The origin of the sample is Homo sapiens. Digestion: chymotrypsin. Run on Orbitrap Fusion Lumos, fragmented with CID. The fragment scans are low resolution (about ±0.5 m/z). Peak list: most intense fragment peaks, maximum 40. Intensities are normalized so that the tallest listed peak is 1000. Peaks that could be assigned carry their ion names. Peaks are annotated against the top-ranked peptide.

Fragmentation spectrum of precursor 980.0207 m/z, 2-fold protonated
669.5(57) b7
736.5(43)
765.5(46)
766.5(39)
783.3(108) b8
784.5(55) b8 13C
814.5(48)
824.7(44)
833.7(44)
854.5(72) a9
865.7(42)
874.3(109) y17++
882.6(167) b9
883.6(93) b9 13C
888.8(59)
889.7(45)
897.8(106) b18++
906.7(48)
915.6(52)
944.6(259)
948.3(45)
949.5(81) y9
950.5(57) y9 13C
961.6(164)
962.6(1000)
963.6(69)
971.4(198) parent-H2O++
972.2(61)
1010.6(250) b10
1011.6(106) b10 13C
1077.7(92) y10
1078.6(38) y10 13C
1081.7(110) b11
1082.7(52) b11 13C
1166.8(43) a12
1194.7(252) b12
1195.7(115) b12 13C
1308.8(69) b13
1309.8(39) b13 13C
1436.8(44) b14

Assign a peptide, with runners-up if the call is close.
VIGRGGENVKAINQQTGAF
ID confidence: 0.99

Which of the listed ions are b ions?
b7, b8, b9, b10, b11, b12, b13, b14 and b18.